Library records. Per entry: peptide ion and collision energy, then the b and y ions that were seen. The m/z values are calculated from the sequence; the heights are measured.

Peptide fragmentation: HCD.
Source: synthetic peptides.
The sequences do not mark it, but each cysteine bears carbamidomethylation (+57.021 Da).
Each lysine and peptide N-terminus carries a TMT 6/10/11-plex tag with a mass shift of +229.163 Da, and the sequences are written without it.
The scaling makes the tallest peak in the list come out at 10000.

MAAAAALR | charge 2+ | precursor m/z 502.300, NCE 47
175.12 : 10000 (y1)
288.20 : 1200 (y2)
359.24 : 300 (y3)
361.21 : 2700 (b1)
430.28 : 600 (y4)
432.25 : 2300 (b2)
501.31 : 500 (y5)
503.28 : 4600 (b3)
572.35 : 500 (y6)
574.32 : 6499 (b4)
643.39 : 1000 (y7)
645.36 : 4900 (b5)
716.40 : 1000 (b6)

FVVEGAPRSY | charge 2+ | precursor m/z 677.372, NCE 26
182.08 : 2300 (y1)
269.11 : 1500 (y2)
377.24 : 10000 (b1)
476.31 : 3601 (b2)
522.27 : 1899 (y4)
543.32 : 6699 (b8 2+)
575.38 : 3301 (b3)
650.33 : 9502 (y6)
704.42 : 8799 (b4)
761.44 : 1600 (b5)
779.37 : 2700 (y7)
832.48 : 8599 (b6)
878.44 : 4099 (y8)
977.51 : 7002 (y9)

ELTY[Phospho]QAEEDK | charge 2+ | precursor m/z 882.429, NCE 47
359.21 : 10000 (b1)
376.28 : 4800 (y1)
472.30 : 3501 (b2)
491.30 : 1100 (y2)
573.34 : 2700 (b3)
620.35 : 700 (y3)
749.39 : 400 (y4)
816.37 : 400 (b4)
820.42 : 500 (y5)
944.43 : 400 (b5)
1015.47 : 100 (b6)

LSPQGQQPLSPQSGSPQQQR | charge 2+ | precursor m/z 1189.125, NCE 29
175.12 : 1428 (y1)
343.25 : 4285 (b1)
430.29 : 5713 (b2)
655.40 : 1428 (b4)
656.35 : 2856 (y5)
800.40 : 1428 (y7)
840.48 : 4285 (b6)
887.43 : 1428 (y8)
968.54 : 8569 (b7)
974.49 : 2856 (y18 2+)
1018.00 : 1428 (y19 2+)
1112.54 : 10000 (y10)
1178.67 : 2856 (b9)
1199.58 : 4285 (y11)
1265.71 : 5713 (b10)
1409.71 : 10000 (y13)
1537.77 : 1428 (y14)
1722.85 : 1428 (y16)
1947.96 : 2856 (y18)

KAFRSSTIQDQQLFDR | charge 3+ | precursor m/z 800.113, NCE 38
175.12 : 10000 (y1)
290.15 : 500 (y2)
294.22 : 300 (b1 2+)
437.21 : 500 (y3)
481.32 : 400 (b4 2+)
524.84 : 400 (b5 2+)
550.30 : 600 (y4)
587.43 : 800 (b1)
618.88 : 600 (b7 2+)
675.42 : 600 (b8 2+)
739.45 : 900 (b9 2+)
796.96 : 6802 (b10 2+)
806.42 : 4500 (y6)
860.99 : 1700 (b11 2+)
921.44 : 500 (y7)
925.02 : 1300 (b12 2+)
981.56 : 700 (b13 2+)
1049.50 : 600 (y8)
1112.61 : 3101 (b15 2+)
1437.70 : 500 (y12)

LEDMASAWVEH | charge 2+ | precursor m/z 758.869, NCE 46
156.08 : 10000 (y1)
285.12 : 800 (y2)
343.25 : 1801 (b1)
384.19 : 200 (y3)
472.30 : 1700 (b2)
587.32 : 9102 (b3)
718.36 : 3501 (b4)
789.40 : 3000 (b5)
876.43 : 3201 (b6)
947.47 : 1100 (b7)

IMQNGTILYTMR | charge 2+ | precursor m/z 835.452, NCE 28
175.12 : 3999 (y1)
343.25 : 10000 (b1)
474.29 : 3999 (b2)
874.47 : 2000 (b6)
987.55 : 2000 (b7)
1100.63 : 2000 (b8)
1327.65 : 6001 (y11)

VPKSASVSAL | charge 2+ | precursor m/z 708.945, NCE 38
132.10 : 500 (y1)
203.14 : 600 (y2)
290.17 : 200 (y3)
329.24 : 10000 (b1)
426.29 : 100 (b2)
471.31 : 2100 (b5 2+)
514.83 : 7100 (b6 2+)
544.83 : 200 (y9 2+)
564.36 : 4900 (b7 2+)
607.88 : 7798 (b8 2+)
643.40 : 2800 (b9 2+)
941.62 : 200 (b5)
991.60 : 200 (y8)
1028.65 : 300 (b6)
1088.65 : 4600 (y9)
1127.72 : 200 (b7)

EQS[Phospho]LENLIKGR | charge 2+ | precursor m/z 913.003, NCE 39
175.12 : 2400 (y1)
232.14 : 1899 (y2)
359.21 : 10000 (b1)
465.31 : 500 (y6 2+)
487.27 : 3201 (b2)
589.40 : 1899 (y3)
702.48 : 900 (y4)
815.57 : 1000 (y5)
929.61 : 3000 (y6)
1058.65 : 1300 (y7)
1171.74 : 1700 (y8)

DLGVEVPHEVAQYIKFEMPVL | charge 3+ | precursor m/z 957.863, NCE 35
231.17 : 400 (y2)
328.22 : 1400 (y3)
345.20 : 600 (b1)
458.28 : 400 (b2)
459.26 : 500 (y4)
515.30 : 900 (b3)
538.80 : 4099 (b8 2+)
603.32 : 7798 (b9 2+)
614.37 : 1500 (b4)
652.86 : 4199 (b10 2+)
688.37 : 2700 (b11 2+)
743.41 : 7900 (b5)
752.40 : 2600 (b12 2+)
833.94 : 1000 (b13 2+)
842.48 : 10000 (b6)
890.48 : 400 (b14 2+)
939.53 : 300 (b7)
1069.11 : 600 (b15 2+)
1076.59 : 300 (b8)
1092.63 : 1000 (y7)
1142.64 : 300 (b16 2+)
1205.72 : 800 (y8)
1207.16 : 1100 (b17 2+)
1207.65 : 1000 (y19 2+)
1272.68 : 300 (b18 2+)
1368.78 : 500 (y9)
1496.84 : 300 (y10)
1567.88 : 500 (y11)
1666.94 : 200 (y12)

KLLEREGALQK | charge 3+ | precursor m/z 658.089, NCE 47
294.22 : 2400 (b1 2+)
350.76 : 3101 (b2 2+)
376.28 : 10000 (y1)
407.30 : 2500 (b3 2+)
471.82 : 2700 (b4 2+)
504.33 : 5698 (y2)
515.81 : 1801 (y7 2+)
549.87 : 1200 (b5 2+)
587.43 : 4900 (b1)
614.39 : 600 (b6 2+)
617.42 : 2900 (y3)
642.91 : 1400 (b7 2+)
678.42 : 1100 (b8 2+)
688.46 : 900 (y4)
693.42 : 600 (y10 2+)
700.51 : 2400 (b2)
734.97 : 900 (b9 2+)
745.48 : 3401 (y5)
799.00 : 700 (b10 2+)
813.60 : 1500 (b3)
874.52 : 2500 (y6)
942.64 : 2100 (b4)
1030.62 : 500 (y7)
1159.66 : 600 (y8)
1385.83 : 700 (y10)

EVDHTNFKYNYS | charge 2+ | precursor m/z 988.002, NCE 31
359.21 : 2200 (b1)
458.28 : 1600 (b2)
573.31 : 10000 (b3)
710.37 : 2000 (b4)
715.40 : 4600 (b8 2+)
796.93 : 2000 (b9 2+)
811.41 : 900 (b5)
853.95 : 6299 (b10 2+)
903.48 : 1400 (y5)
925.46 : 1100 (b6)
935.48 : 4099 (b11 2+)
1050.55 : 1500 (y6)
1072.53 : 800 (b7)
1164.59 : 2600 (y7)
1265.64 : 3401 (y8)
1402.70 : 6699 (y9)
1517.72 : 1300 (y10)
1616.79 : 1200 (y11)

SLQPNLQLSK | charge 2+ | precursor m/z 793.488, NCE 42
317.20 : 10000 (b1)
376.28 : 3101 (y1)
430.29 : 7202 (b2)
463.31 : 3999 (y2)
558.34 : 6602 (b3)
576.39 : 2300 (y3)
655.40 : 100 (b4)
704.45 : 1000 (y4)
769.44 : 1300 (b5)
817.53 : 600 (y5)
882.52 : 500 (b6)
931.58 : 300 (y6)
1010.58 : 600 (b7)
1028.63 : 1600 (y7)